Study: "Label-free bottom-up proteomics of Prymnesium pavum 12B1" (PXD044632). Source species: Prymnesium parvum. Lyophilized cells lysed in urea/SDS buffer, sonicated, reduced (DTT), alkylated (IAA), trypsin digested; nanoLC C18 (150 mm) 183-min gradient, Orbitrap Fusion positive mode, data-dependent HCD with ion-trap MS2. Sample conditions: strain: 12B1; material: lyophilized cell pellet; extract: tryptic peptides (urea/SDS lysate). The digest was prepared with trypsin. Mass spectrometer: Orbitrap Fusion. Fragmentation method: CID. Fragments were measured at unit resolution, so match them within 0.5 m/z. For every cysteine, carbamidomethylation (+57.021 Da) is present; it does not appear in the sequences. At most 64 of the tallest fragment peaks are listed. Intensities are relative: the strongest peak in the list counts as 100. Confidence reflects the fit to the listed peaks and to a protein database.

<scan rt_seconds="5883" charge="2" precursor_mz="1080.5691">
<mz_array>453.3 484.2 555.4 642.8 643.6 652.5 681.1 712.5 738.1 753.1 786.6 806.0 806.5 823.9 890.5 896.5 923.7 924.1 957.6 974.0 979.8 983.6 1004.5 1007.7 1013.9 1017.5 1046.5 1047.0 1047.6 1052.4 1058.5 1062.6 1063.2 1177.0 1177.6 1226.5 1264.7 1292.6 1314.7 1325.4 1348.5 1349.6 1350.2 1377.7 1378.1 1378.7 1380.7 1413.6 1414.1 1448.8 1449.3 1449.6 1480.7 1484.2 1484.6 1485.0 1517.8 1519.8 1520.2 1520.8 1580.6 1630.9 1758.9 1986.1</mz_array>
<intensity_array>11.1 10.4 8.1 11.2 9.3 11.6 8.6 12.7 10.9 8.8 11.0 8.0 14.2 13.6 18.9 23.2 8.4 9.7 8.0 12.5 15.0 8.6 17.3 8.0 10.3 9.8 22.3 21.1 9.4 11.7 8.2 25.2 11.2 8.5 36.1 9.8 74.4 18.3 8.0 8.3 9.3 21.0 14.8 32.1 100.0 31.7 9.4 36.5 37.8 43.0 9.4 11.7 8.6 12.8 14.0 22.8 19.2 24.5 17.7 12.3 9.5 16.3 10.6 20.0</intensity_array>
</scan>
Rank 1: ISQAGALAALSDQQYLQQVR (very high)
PTMs: none
Formula: C93H154N28O31
Calculated monoisotopic mass: 2159.1335 Da
Explained intensity: 32%
Bond coverage: 11 of 19
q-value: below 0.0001
From protein: Aminotransferase class I/classII large domain-containing protein (AB1Y20_015718, A0AB34JYK1)
Position in protein: 275-294
Measured neutral mass: 2159.124 Da
Order not shown by the fragments: I1-L7, Q18-V19
Identified fragments: 806.5 y6, 1062.6 y8, 1177.6 y9, 1264.7 y10, 1377.7 y11, 1448.8 y12, 1519.8 y13, 712.5 b8, 896.5 b10, 983.6 b11, 1517.8 b15, 1630.9 b16, 1758.9 b17, 1986.1 b19